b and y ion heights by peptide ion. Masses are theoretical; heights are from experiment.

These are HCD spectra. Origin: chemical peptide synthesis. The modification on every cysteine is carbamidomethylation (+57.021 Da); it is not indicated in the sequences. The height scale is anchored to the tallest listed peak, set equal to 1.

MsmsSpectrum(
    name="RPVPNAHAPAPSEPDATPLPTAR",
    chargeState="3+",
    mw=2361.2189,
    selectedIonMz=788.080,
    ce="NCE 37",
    masses=np.array([175.119, 246.156, 254.161, 318.185, 347.204, 353.230, 386.714, 422.233, 444.257, 470.759, 471.256, 506.278, 519.783, 557.341, 564.325, 598.320, 635.362, 654.393, 662.841, 676.346, 755.441, 760.391, 768.881, 772.421, 804.400, 826.478, 843.458, 940.511, 941.505, 1011.548, 1038.558, 1167.600, 1195.633, 1254.632, 1324.676, 1351.685, 1422.722, 1519.775, 1590.812]),
    heights=np.array([0.10, 0.02, 0.04, 0.02, 0.01, 0.08, 0.77, 0.63, 0.27, 0.14, 0.06, 0.32, 0.05, 0.04, 0.13, 0.02, 0.76, 0.72, 0.07, 0.06, 0.20, 0.02, 0.04, 0.37, 0.02, 0.57, 0.52, 0.02, 0.15, 0.22, 1.00, 0.08, 0.02, 0.14, 0.10, 0.31, 0.08, 0.16, 0.02]),
    label=["y1", "y2", "b2", "b6^2", "y3", "b3", "b7^2", "b8^2", "y4", "b9^2", "y9^2", "b10^2", "y10^2", "y5", "b5", "b12^2", "b6", "y6", "b13^2", "y13^2", "y7", "y15^2", "b15^2", "b7", "b16^2", "y8", "b8", "b9", "y9", "b10", "y10", "y11", "b12", "y12", "b13", "y13", "y14", "y15", "y16"]
)

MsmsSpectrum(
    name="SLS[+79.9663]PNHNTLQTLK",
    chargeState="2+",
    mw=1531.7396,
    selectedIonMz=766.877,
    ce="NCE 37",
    masses=np.array([147.113, 201.123, 260.197, 361.245, 368.122, 477.772, 489.303, 583.320, 602.387, 703.435, 817.478, 954.537, 1068.580, 1165.632]),
    heights=np.array([1.00, 0.64, 0.48, 0.47, 0.09, 0.19, 0.14, 0.30, 0.18, 0.15, 0.34, 0.38, 0.17, 0.21]),
    label=["y1", "b2", "y2", "y3", "b3", "y8^2", "y4", "y10^2", "y5", "y6", "y7", "y8", "y9", "y10"]
)

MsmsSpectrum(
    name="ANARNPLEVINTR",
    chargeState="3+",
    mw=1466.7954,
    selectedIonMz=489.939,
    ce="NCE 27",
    masses=np.array([175.119, 186.087, 252.150, 264.138, 276.167, 301.685, 312.664, 369.206, 390.210, 413.226, 433.728, 471.274, 483.262, 503.294, 527.268, 602.362, 606.346, 641.865, 698.886, 731.405, 737.405, 844.489, 866.448, 965.516]),
    heights=np.array([0.03, 0.04, 0.03, 0.03, 0.03, 0.03, 0.13, 0.07, 0.24, 0.01, 0.12, 0.02, 0.03, 0.38, 0.42, 0.44, 0.03, 0.16, 0.06, 1.00, 0.10, 0.02, 0.17, 0.04]),
    label=["y1", "b2", "y4^2", "b5^2", "y2", "y5^2", "b6^2", "b7^2", "y3", "b4", "b8^2", "y8^2", "b9^2", "y4", "b5", "y5", "y10^2", "y11^2", "y12^2", "y6", "b7", "y7", "b8", "b9"]
)

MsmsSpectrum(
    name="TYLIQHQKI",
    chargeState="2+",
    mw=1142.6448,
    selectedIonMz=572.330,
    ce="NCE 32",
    masses=np.array([132.102, 260.197, 265.118, 378.202, 383.732, 388.255, 440.274, 491.286, 521.806, 525.314, 653.373, 756.404, 766.457, 879.541, 1042.604]),
    heights=np.array([0.03, 0.15, 1.00, 0.34, 0.09, 0.09, 0.14, 0.06, 0.08, 0.33, 0.21, 0.07, 0.45, 0.71, 0.05]),
    label=["y1", "y2", "b2", "b3", "y6^2", "y3", "y7^2", "b4", "y8^2", "y4", "y5", "b6", "y6", "y7", "y8"]
)

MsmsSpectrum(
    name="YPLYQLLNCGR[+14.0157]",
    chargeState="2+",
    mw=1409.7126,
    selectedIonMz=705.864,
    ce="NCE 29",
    masses=np.array([189.135, 261.123, 374.207, 437.732, 520.230, 537.271, 624.332, 633.314, 665.329, 746.398, 874.456, 1037.520, 1150.604]),
    heights=np.array([0.30, 0.54, 0.41, 0.07, 0.31, 0.13, 1.00, 0.44, 0.09, 0.51, 0.60, 0.87, 0.65]),
    label=["y1", "b2", "b3", "y7^2", "y4", "b4", "y10^2", "y5", "b5", "y6", "y7", "y8", "y9"]
)

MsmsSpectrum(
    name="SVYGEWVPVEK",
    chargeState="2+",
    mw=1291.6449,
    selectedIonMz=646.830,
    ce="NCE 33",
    masses=np.array([147.113, 187.108, 276.155, 375.224, 472.277, 571.345, 757.424, 886.467, 943.488, 1106.552]),
    heights=np.array([0.03, 0.15, 0.11, 0.03, 1.00, 0.14, 0.13, 0.06, 0.19, 0.12]),
    label=["y1", "b2", "y2", "y3", "y4", "y5", "y6", "y7", "y8", "y9"]
)

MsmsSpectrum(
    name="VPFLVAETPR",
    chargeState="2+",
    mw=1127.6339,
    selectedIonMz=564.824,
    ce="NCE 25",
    masses=np.array([197.128, 272.172, 344.197, 373.219, 457.281, 466.764, 502.262, 515.290, 556.349, 573.299, 627.386, 672.367, 756.429, 785.452, 932.520, 1029.573]),
    heights=np.array([0.15, 0.03, 0.13, 0.06, 0.22, 0.05, 0.10, 1.00, 0.12, 0.42, 0.03, 0.44, 0.02, 0.25, 0.31, 0.06]),
    label=["b2", "y2", "b3", "y3", "b4", "y8^2", "y4", "y9^2", "b5", "y5", "b6", "y6", "b7", "y7", "y8", "y9"]
)

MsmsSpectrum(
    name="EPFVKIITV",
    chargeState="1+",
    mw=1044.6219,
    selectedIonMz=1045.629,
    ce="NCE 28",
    masses=np.array([332.218, 374.171, 473.239, 573.397, 601.334, 672.465, 714.419, 819.534, 827.503, 916.587, 928.550]),
    heights=np.array([0.02, 0.13, 0.21, 0.25, 0.26, 0.07, 1.00, 0.02, 0.72, 0.08, 0.24]),
    label=["y3", "b3", "b4", "y5", "b5", "y6", "b6", "y7", "b7", "y8", "b8"]
)

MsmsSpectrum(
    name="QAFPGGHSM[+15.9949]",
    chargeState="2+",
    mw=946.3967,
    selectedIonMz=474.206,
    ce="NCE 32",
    masses=np.array([166.053, 200.103, 253.085, 301.124, 347.171, 374.658, 390.144, 447.166, 504.187, 601.240, 748.308, 819.345]),
    heights=np.array([0.32, 0.26, 0.14, 0.71, 0.24, 0.05, 0.08, 0.07, 0.31, 1.00, 0.22, 0.04]),
    label=["y1", "b2", "y2", "y6^2", "b3", "y7^2", "y3", "y4", "y5", "y6", "y7", "y8"]
)

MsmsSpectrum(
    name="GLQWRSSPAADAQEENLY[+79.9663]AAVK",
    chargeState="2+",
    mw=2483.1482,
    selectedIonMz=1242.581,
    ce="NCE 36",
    masses=np.array([147.113, 171.113, 246.181, 299.171, 317.218, 388.255, 585.289, 620.807, 631.285, 641.352, 684.836, 728.384, 744.369, 749.358, 813.879, 815.416, 858.412, 870.900, 927.442, 983.506, 987.455, 1054.543, 1169.570, 1240.607, 1315.593, 1368.666, 1497.708, 1626.751, 1740.794]),
    heights=np.array([0.31, 0.06, 0.31, 0.15, 0.32, 0.37, 0.09, 0.10, 0.36, 0.23, 0.10, 0.15, 0.14, 0.11, 0.10, 0.48, 0.13, 0.06, 0.18, 0.29, 0.06, 0.35, 1.00, 0.29, 0.07, 0.22, 0.14, 0.07, 0.04]),
    label=["y1", "b2", "y2", "b3", "y3", "y4", "b11^2", "b12^2", "y5", "b5", "b13^2", "b6", "y6", "b14^2", "b15^2", "b7", "y7", "b16^2", "b17^2", "b9", "y8", "b10", "b11", "b12", "y11", "b13", "b14", "b15", "b16"]
)

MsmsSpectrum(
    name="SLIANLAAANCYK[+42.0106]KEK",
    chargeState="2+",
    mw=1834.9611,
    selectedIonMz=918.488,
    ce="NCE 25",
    masses=np.array([147.113, 201.123, 276.155, 314.207, 385.245, 404.250, 499.287, 574.356, 612.372, 669.348, 726.369, 737.419, 761.888, 818.430, 845.435, 897.450, 1011.493, 1082.530, 1153.567, 1224.604, 1337.688, 1451.731, 1522.768]),
    heights=np.array([0.04, 0.16, 0.05, 0.26, 0.16, 0.07, 0.12, 0.04, 0.21, 0.05, 0.22, 0.25, 0.44, 0.34, 0.05, 0.13, 0.27, 0.45, 0.65, 1.00, 0.15, 0.27, 0.18]),
    label=["y1", "b2", "y2", "b3", "b4", "y3", "b5", "y4", "b6", "y11^2", "y12^2", "y5", "y13^2", "y14^2", "b15^2", "y6", "y7", "y8", "y9", "y10", "y11", "y12", "y13"]
)

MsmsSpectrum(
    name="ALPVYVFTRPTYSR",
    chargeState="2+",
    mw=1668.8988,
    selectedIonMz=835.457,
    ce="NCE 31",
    masses=np.array([175.119, 185.128, 282.181, 381.250, 514.270, 544.313, 563.804, 643.381, 645.336, 694.870, 743.396, 779.416, 799.938, 880.464, 1027.532, 1126.600, 1289.664, 1388.732, 1485.785]),
    heights=np.array([0.11, 0.04, 0.09, 0.05, 0.03, 0.06, 0.03, 0.03, 0.08, 0.01, 1.00, 0.10, 0.05, 0.06, 0.10, 0.07, 0.05, 0.01, 0.03]),
    label=["y1", "b2", "b3", "b4", "y8^2", "b5", "y9^2", "b6", "y10^2", "y11^2", "y12^2", "y6", "y13^2", "y7", "y8", "y9", "y10", "y11", "y12"]
)